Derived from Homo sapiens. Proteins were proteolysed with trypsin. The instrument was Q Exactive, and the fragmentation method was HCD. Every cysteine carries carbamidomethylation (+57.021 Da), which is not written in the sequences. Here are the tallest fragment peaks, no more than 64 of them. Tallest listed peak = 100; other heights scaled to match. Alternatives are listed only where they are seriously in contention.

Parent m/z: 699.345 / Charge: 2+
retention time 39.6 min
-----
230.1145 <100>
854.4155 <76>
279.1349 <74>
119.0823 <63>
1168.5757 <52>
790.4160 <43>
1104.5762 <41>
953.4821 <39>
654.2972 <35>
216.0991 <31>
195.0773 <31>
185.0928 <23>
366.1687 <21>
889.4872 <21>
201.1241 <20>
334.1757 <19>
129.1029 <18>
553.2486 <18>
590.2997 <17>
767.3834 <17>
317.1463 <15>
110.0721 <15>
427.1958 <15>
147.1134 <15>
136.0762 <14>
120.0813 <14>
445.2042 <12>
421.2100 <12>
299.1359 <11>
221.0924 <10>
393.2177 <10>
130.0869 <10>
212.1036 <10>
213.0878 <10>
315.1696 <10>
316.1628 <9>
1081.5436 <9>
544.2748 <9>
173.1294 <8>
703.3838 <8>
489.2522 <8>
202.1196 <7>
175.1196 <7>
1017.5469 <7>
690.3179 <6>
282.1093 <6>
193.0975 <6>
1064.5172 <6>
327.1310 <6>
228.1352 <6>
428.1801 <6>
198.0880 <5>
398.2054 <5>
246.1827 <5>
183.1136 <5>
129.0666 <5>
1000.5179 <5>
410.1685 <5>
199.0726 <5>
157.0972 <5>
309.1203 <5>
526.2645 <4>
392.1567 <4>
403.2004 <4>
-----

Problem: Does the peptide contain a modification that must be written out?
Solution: Affirmative: oxidation on M10.

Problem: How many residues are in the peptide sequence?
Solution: Number of residues: 12.

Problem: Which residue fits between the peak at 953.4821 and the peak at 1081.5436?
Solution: Measured gap 128.0615 versus residue mass 128.0586: a match to glutamine (Q).

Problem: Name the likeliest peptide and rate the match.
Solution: TQSQVSITCM[+15.9949]VK, probability 99%

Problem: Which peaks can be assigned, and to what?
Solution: y1-H2O = 129.1029 | y1-NH3 = 130.0869 | y1 = 147.1134 | int. SI-CO = 173.1294 | int. SI-H2O = 183.1136 | int. QS-H2O = 198.0880 | int. SI = 201.1241 | a2 = 202.1196 | b2-H2O = 212.1036 | b2-NH3 = 213.0878 | int. QS = 216.0991 | int. QV = 228.1352 | b2 = 230.1145 | y2 = 246.1827 | b3-H2O = 299.1359 | int. SQV = 315.1696 | b3 = 317.1463 | y3 = 393.2177 | b4-H2O = 427.1958 | b4-NH3 = 428.1801 | b4 = 445.2042 | y4-CH4SO = 489.2522 | b5-H2O = 526.2645 | b5 = 544.2748 | y4 = 553.2486 | y5-CH4SO = 590.2997 | y5 = 654.2972 | y6-CH4SO = 703.3838 | y6 = 767.3834 | y7-CH4SO = 790.4160 | y7 = 854.4155 | y8-CH4SO = 889.4872 | y8 = 953.4821 | y9-CH4SO = 1017.5469 | y9-NH3 = 1064.5172 | y9 = 1081.5436 | y10-CH4SO = 1104.5762 | y10 = 1168.5757